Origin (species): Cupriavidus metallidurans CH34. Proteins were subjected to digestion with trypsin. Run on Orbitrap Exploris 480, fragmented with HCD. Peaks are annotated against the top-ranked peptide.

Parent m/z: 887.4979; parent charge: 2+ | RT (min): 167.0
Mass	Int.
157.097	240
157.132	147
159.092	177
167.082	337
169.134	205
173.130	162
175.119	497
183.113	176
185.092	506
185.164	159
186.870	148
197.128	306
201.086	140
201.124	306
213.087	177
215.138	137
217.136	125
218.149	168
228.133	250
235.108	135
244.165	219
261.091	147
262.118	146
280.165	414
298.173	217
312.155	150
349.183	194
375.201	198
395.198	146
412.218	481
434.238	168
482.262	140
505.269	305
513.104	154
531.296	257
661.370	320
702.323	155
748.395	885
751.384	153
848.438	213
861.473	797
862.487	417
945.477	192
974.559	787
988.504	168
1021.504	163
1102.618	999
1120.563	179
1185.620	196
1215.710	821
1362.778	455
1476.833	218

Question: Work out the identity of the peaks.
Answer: 175.12 (y1 +R), 434.24 (y4 +SAT), 505.27 (y5 +A), 661.37 (y7 +GV), 748.40 (y8 +S), 861.47 (y9 +L), 974.56 (y10 +L), 1102.62 (y11 +Q), 1215.71 (y12 +L), 1362.78 (y13 +F), 1476.83 (y14 +N), 185.09 (b2 +PS), 298.17 (b3 +L), 412.22 (b4 +N), 167.08 (b2-H2O), 280.17 (b3-H2O), 395.20 (b4-NH3), 157.10 (a2), 173.13 (internal SL-CO), 183.11 (internal SL-H2O), 201.12 (internal SL), 228.13 (internal LN), 262.12 (internal NF), 375.20 (internal LNF)

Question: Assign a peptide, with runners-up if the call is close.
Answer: PSLNFLQLLSGVASATR
Match probability: 0.99
Close rivals: none

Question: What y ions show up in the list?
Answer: y1, y4, y5, y7, y8, y9, y10, y11, y12, y13 and y14.

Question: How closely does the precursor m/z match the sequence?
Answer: +1.6 ppm, based on a calculated m/z of 887.4965.

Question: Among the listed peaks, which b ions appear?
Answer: b2, b3 and b4.

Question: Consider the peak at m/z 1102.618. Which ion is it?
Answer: The peak at m/z 1102.618 belongs to y11, i.e. the last 11 residues (QLLSGVASATR), charge 1+.